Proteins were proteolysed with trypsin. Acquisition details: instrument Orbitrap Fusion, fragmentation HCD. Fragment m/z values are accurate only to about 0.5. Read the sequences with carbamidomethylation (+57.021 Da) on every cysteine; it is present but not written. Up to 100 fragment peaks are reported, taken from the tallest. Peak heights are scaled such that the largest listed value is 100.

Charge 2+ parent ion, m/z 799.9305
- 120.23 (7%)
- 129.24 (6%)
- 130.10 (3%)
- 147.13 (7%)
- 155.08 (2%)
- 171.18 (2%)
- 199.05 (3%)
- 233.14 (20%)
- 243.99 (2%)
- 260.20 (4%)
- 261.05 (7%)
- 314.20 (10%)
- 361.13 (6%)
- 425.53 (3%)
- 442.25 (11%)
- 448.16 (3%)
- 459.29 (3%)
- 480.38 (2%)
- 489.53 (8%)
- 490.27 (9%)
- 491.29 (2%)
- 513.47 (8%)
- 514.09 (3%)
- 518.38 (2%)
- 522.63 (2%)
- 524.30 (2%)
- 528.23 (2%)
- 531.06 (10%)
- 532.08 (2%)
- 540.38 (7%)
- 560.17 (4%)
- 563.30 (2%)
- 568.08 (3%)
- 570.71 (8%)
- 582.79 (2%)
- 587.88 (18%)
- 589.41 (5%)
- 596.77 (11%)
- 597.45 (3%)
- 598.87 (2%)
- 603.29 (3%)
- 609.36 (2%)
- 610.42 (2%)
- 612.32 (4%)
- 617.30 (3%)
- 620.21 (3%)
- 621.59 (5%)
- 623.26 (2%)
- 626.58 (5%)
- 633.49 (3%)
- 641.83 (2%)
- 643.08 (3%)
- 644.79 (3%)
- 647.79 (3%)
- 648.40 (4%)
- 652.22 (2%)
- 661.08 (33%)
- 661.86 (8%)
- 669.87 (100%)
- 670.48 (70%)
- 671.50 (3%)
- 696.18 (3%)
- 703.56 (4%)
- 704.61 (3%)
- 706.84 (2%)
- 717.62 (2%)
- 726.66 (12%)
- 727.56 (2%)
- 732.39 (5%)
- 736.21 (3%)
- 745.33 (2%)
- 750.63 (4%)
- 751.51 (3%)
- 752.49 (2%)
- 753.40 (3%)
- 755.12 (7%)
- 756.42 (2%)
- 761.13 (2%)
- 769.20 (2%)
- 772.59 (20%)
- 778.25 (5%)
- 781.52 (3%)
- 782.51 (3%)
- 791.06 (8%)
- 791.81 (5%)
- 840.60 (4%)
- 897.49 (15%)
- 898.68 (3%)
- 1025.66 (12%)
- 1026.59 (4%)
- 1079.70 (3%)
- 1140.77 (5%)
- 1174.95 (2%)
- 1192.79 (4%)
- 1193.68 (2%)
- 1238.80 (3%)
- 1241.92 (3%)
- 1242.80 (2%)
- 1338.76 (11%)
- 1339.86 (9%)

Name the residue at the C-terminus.
Residue: lysine (K).

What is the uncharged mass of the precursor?
First m/z − 1.00728, then × 2: 1597.846 Da.

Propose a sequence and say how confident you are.
1. FLPTDKGHNVETIK 0.99

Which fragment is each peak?
y(1) at 147.13, a(2) at 233.14, y(2) at 260.20, b(4)-17 at 442.25, b(4) at 459.29, y(4) at 490.27, y(4) M+1 at 491.29, y(5) at 589.41, y(12)-18^2+ at 661.08, y(12)^2+ at 669.87, y(6) at 703.56, y(13)^2+ at 726.66, precursor-18^2+ at 791.06, y(8) at 897.49, y(8) M+1 at 898.68, y(9) at 1025.66, y(9) M+1 at 1026.59, y(12) at 1338.76, y(12) M+1 at 1339.86